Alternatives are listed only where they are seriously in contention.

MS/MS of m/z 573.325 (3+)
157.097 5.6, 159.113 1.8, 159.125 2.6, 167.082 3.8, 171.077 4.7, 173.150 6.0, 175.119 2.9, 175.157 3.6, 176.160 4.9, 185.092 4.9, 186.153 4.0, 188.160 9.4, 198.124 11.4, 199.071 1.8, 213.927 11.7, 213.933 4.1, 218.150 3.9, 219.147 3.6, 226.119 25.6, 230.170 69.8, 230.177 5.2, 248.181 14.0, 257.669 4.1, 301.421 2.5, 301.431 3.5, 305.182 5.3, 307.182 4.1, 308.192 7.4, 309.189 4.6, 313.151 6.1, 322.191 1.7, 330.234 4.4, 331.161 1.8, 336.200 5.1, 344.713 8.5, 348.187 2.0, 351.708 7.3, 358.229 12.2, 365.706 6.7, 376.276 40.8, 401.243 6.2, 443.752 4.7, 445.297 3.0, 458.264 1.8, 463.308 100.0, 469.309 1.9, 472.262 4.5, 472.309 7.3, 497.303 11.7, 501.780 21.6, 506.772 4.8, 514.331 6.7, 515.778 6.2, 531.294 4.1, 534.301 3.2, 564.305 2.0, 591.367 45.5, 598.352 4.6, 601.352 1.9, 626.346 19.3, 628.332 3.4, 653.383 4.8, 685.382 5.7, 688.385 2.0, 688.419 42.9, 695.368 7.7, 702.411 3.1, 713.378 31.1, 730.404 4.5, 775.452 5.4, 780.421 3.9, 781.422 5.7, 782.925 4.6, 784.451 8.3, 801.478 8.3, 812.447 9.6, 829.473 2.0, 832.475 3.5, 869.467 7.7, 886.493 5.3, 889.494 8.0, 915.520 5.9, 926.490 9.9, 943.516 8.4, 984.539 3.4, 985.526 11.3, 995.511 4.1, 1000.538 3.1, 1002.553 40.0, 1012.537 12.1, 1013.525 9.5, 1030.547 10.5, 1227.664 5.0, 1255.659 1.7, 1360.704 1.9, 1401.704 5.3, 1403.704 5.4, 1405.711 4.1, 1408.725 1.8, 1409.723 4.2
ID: [+229.1629]-QRESVGGSPQSK[+229.1629]
Confidence: very strong, 99%
Molecular formula: C66[13C]8H126N20[15N]2O24 | Share of listed intensity explained: 71% | Bond coverage: 11 of 11 | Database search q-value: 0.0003 | Protein: Dematin (Dmtn, Q9WV69) | Location: 149-160 | Precursor neutral mass: 1716.953 Da
Marked peaks: 157.10 = int(VG); 167.08 = int(SP-H2O); 185.09 = int(SP); 198.12 = int(PQ-CO); 226.12 = int(PQ); 230.17 = intact tag; 257.67 = b2++; 313.15 = int(SPQ); 322.19 = b3++; 330.23 = a1; 336.20 = y4-NH3++; 344.71 = y4++; 358.23 = b1; 365.71 = b4++; 376.28 = y1; 443.75 = b6++; 445.30 = y2-H2O; 463.31 = y2; 472.26 = b7++; 497.30 = b2-NH3; 506.77 = b8-H2O++; 514.33 = b2; 515.78 = b8++; 564.31 = b9++; 591.37 = y3; 626.35 = b3-NH3; 628.33 = b10++; 688.42 = y4; 702.41 = a4; 713.38 = b4-NH3; 730.40 = b4; 775.45 = y5; 801.48 = a5; 812.45 = b5-NH3; 829.47 = b5; 832.48 = y6; 869.47 = b6-NH3; 886.49 = b6; 889.49 = y7; 915.52 = a7; 926.49 = b7-NH3; 943.52 = b7; 1002.55 = a8; 1012.54 = b8-H2O; 1013.53 = b8-NH3; 1030.55 = b8; 1227.66 = a10; 1255.66 = b10

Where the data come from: Sample source (organism): Mus musculus. Hippocampus extracted with RIPA; insoluble pellet in 8 M urea/2% SDS, in-gel digestion, TMT labeling, basic pH RP-HPLC into 80 fractions, 2.5 h C18 nanoLC gradient, Q Exactive HF data-dependent MS/MS. Peptides were produced with trypsin as the protease. Fragmentation: HCD; instrument: Q Exactive HF.